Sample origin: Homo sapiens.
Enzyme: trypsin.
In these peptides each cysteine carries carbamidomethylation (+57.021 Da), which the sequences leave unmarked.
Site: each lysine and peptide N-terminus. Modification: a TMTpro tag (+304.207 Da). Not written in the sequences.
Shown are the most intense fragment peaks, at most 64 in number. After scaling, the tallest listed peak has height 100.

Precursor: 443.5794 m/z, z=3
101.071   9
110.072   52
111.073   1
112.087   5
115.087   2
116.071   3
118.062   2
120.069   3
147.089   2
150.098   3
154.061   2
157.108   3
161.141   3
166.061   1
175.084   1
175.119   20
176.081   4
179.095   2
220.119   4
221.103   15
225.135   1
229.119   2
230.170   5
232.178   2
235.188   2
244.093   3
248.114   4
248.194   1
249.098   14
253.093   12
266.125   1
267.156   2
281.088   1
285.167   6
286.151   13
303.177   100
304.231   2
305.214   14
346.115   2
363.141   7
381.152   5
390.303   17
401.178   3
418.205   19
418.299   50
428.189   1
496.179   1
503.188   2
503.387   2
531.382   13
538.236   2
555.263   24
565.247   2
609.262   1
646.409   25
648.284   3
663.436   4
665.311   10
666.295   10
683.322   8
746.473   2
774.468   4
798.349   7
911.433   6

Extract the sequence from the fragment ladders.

The precursor m/z of 443.5794 at charge 3+ translates to a neutral mass of 1327.716 Da.

y ladder (C-terminus first), start = water + proton (19.018):
y1 175.119: +156.101 = R
y2 303.177: +128.058 = Q
y3 418.205: +115.028 = D
y4 555.263: +137.058 = H
y5 683.322: +128.059 = Q
y6 798.349: +115.027 = D
y7 911.433: +113.084 = L/I
Gap from the last y ion to MH+: 417.29 = L/I with the terminal +304.21

The b series goes from the N-terminus, and its starting value is a proton (1.007):
b1 418.299: +417.292 = L/I with the terminal +304.21
b2 531.382: +113.083 = L/I
b3 646.409: +115.027 = D
b4 774.468: +128.059 = Q

The peptide assignment is LLDQHDQR, for which the calculated mass is 1327.717 Da. The masses do not tell L from I, so that choice is not read from the ladders.

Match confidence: 0.99
Annotation: 101.071 (immonium Q) | 110.072 (immonium H) | 111.073 (immonium H M+1) | 112.087 (immonium R-NH3) | 157.108 (y(1)-H2O) | 175.119 (y(1)) | 229.119 (int. LD) | 244.093 (int. DQ) | 253.093 (int. HD) | 266.125 (int. QH) | 285.167 (y(2)-H2O) | 286.151 (y(2)-NH3) | 303.177 (y(2)) | 305.214 (whole tag) | 381.152 (int. DQH) | 390.303 (a(1)) | 401.178 (y(3)-NH3) | 418.205 (y(3)) | 418.299 (b(1)) | 496.179 (int. DQHD) | 503.387 (a(2)) | 531.382 (b(2)) | 538.236 (y(4)-NH3) | 555.263 (y(4)) | 646.409 (b(3)) | 665.311 (y(5)-H2O) | 666.295 (y(5)-NH3) | 683.322 (y(5)) | 746.473 (a(4)) | 774.468 (b(4)) | 798.349 (y(6)) | 911.433 (y(7))